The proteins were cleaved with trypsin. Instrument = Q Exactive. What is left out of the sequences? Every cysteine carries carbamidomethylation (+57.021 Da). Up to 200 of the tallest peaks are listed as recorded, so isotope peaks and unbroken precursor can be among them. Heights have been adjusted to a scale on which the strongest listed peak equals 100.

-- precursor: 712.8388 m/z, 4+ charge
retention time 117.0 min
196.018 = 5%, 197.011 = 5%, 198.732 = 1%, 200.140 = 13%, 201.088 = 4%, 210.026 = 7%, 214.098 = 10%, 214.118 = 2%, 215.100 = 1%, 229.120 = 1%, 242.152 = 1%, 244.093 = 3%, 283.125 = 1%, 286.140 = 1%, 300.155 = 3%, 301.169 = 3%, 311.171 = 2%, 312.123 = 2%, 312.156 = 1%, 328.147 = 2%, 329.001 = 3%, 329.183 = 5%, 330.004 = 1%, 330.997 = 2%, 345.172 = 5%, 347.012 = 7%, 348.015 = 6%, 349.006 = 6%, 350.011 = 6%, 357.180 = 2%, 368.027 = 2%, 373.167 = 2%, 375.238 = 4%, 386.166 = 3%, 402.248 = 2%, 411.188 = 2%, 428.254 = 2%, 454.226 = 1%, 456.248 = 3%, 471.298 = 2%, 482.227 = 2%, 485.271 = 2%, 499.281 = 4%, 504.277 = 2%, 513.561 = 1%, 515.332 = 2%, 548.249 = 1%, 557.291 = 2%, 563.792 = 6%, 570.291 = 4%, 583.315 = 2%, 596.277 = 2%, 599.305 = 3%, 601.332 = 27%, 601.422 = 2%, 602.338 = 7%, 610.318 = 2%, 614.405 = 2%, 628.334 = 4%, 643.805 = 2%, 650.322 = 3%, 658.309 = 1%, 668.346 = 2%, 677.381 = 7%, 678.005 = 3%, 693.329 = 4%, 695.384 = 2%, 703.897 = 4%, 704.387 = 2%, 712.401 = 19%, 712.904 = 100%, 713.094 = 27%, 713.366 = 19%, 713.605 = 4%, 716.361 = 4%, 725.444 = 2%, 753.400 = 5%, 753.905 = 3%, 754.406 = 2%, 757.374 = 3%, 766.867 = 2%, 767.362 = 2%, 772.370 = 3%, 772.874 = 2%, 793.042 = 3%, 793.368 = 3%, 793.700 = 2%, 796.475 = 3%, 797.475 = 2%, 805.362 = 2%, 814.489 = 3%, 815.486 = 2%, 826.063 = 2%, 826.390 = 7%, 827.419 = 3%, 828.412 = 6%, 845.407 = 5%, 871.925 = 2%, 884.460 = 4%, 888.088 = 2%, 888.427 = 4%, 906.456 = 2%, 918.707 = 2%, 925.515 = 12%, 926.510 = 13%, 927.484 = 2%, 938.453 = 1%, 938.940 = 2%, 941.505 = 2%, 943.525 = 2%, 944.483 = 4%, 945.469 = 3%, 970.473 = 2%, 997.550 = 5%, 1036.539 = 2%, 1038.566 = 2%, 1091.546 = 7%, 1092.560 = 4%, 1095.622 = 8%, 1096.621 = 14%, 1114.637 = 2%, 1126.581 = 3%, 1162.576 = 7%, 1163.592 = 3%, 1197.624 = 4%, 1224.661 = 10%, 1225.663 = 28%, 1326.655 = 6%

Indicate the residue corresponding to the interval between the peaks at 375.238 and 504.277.
The residue matching the gap of 129.039 is glutamate (E), residue mass 129.043.

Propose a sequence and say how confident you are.
* WWVNADHEFVHQHAFVEDPEVTR 0.99

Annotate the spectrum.
375.24 [y3], 504.28 [y4], 601.33 [y5], 301.17 [y5++], 716.36 [y6], 845.41 [y7], 944.48 [y8], 1091.55 [y9], 1162.58 [y10], 650.32 [y11++], 970.47 [y16++], 793.04 [y20+++], 826.06 [y21+++], 888.09 [y22+++], 373.17 [b2], 583.32 [y5-H2O], 454.23 [b3-H2O], 345.17 [a2], 602.34 [y5 isotope], 888.43 [y22+++ isotope]

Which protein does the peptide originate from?
Uncharacterized protein (C4B63_84g174c, A0A2V2UYH1, Trypanosoma cruzi), residues 53 to 75 (other genes whose proteins hold it: 2).

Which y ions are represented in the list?
y3, y4, y5, y6, y7, y8, y9, y10, y11, y16, y20, y21 and y22.